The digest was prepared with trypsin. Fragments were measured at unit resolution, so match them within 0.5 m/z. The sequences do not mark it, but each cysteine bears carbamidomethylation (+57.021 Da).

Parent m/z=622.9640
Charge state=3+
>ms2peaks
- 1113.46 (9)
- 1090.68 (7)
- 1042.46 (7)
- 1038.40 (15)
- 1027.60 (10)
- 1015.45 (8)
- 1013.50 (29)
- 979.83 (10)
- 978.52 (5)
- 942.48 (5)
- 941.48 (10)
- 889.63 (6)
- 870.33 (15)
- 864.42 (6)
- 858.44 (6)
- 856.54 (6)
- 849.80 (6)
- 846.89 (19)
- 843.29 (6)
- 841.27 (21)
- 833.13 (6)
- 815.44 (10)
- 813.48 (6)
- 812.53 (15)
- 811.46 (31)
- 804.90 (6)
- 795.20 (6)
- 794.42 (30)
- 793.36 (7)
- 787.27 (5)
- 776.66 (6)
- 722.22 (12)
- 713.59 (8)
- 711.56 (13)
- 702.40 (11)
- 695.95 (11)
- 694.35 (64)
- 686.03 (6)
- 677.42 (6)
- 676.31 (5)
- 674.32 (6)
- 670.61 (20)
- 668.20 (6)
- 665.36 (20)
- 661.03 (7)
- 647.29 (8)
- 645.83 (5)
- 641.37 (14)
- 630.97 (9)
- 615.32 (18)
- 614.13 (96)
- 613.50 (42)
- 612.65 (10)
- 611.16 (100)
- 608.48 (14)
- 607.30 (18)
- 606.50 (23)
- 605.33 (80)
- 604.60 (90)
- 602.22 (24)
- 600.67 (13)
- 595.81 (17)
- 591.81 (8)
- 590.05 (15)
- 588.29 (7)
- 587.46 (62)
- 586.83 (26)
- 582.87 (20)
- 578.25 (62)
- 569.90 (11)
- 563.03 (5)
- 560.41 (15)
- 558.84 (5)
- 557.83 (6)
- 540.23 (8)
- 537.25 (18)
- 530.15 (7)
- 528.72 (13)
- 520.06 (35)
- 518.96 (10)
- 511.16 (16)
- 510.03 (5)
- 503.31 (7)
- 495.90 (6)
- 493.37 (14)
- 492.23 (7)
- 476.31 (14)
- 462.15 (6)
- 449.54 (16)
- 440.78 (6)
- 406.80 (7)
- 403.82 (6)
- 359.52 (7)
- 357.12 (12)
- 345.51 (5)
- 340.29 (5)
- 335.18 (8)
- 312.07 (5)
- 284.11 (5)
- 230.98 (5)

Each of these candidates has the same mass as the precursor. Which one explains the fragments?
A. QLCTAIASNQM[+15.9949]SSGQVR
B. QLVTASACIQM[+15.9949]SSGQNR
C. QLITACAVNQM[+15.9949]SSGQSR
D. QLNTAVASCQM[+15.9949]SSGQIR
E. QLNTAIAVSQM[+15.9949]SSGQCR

Candidate E, QLNTAIAVSQM[+15.9949]SSGQCR. Matched fragment ions of the b and y series: 4 for A, 8 for B, 3 for C, 8 for D and 13 for E.

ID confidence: near certain
Labelled peaks: y2 at 335.18, b5-17 at 511.16, y4 at 520.06, y9(2+) at 528.72, y10(2+) at 578.25, b11(2+) at 587.46, y11(2+) at 614.13, b12(2+) at 630.97, b6 at 641.37, b13-18(2+) at 665.36, y12(2+) at 670.61, y6-18 at 676.31, y6 at 694.35, b8 at 811.46, b8 M+1 at 812.53, y7 at 841.27, b16(2+) at 846.89, y16(2+) at 870.33